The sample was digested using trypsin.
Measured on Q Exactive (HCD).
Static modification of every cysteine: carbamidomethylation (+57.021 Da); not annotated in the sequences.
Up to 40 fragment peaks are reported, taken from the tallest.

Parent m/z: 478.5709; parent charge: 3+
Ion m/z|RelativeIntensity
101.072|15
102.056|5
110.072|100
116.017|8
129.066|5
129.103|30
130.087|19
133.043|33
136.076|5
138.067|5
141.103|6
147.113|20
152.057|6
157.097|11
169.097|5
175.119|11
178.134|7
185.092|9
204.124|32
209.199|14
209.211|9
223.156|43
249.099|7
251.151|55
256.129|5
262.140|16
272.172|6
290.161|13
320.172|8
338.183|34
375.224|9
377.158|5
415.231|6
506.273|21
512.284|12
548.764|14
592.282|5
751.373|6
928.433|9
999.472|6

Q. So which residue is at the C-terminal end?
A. It is lysine (K).

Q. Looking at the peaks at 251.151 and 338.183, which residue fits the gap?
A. Taking the difference yields 87.032, in agreement with serine (S), residue mass 87.032.

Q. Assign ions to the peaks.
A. Q immonium at 101.072; H immonium at 110.072; y1-H2O at 129.103; y1-NH3 at 130.087; C(cam) immonium at 133.043; int PA-CO at 141.103; y1 at 147.113; int SP-CO at 157.097; int PA at 169.097; int SP at 185.092; a2 at 223.156; b2 at 251.151; int SPA at 256.129; y2 at 262.140; b3-H2O at 320.172; b3 at 338.183; y3 at 375.224; b5 at 506.273; y4 at 512.284; y9²⁺ at 548.764; y10²⁺ at 592.282; y6-NH3 at 751.373; y7 at 928.433; y8 at 999.472

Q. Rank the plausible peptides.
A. HLSPACQQHLDK
Confidence in the match: high, 99%